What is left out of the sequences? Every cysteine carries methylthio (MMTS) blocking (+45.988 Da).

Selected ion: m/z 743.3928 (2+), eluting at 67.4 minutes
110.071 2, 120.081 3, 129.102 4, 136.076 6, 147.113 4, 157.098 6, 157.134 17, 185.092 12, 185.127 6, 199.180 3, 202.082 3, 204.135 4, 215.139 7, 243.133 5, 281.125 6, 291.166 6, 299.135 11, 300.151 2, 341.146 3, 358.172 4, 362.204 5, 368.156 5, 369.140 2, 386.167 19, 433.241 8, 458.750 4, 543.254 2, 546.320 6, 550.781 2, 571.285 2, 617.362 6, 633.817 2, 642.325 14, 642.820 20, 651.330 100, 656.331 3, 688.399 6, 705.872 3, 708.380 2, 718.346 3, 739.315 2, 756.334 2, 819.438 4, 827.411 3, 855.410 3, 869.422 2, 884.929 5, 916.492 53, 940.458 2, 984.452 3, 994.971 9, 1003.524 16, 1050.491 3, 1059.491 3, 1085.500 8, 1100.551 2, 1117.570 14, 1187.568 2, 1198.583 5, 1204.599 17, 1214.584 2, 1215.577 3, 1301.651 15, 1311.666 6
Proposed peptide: ALPSNSPMAALAASGK
Estimated probability: 99%
Other contenders: none
PTMs: none
Molecular formula: C63H108N18O21S
Calculated mass: 1484.7657 Da
Error: +3.6 ppm
Matched intensity: 77%
Cleavages seen: 14 of 15
Protein: Vesicle-associated membrane protein-associated protein B (Vapb, Q9Z269)
Taxon: Rattus norvegicus
Precursor neutral mass: 1484.771 Da
Residues whose order the peaks leave open: A1-L2
Peak annotations: 147.11 -> y1 +K, 204.14 -> y2 +G, 291.17 -> y3 +S, 362.20 -> y4 +A, 433.24 -> y5 +A, 546.32 -> y6 +L, 617.36 -> y7 +A, 688.40 -> y8 +A, 819.44 -> y9 +M, 916.49 -> y10 +P, 458.75 -> y10^2+, 1003.52 -> y11 +S, 1117.57 -> y12 +N, 1204.60 -> y13 +S, 1301.65 -> y14 +P, 651.33 -> y14^2+, 185.13 -> b2 +AL, 869.42 -> b9, 940.46 -> b10 +A, 129.10 -> y1-H2O, 1100.55 -> y12-NH3, 1187.57 -> y13-NH3, 642.33 -> y14-H2O^2+, 642.82 -> y14-NH3^2+, 157.13 -> a2, 157.10 -> int. PS-CO, 185.09 -> int. PS, 202.08 -> int. SN, 281.13 -> int. PSN-H2O, 299.14 -> int. PSN, 386.17 -> int. PSNS

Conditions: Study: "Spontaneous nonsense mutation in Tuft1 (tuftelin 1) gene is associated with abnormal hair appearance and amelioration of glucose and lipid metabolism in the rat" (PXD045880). This sample is of Rattus norvegicus origin. Recorded for this sample: strain: BXH6 recombinant inbred; material: liver; genotype: wild type. The digestion used trypsin. Acquired on Orbitrap Exploris 480 with HCD.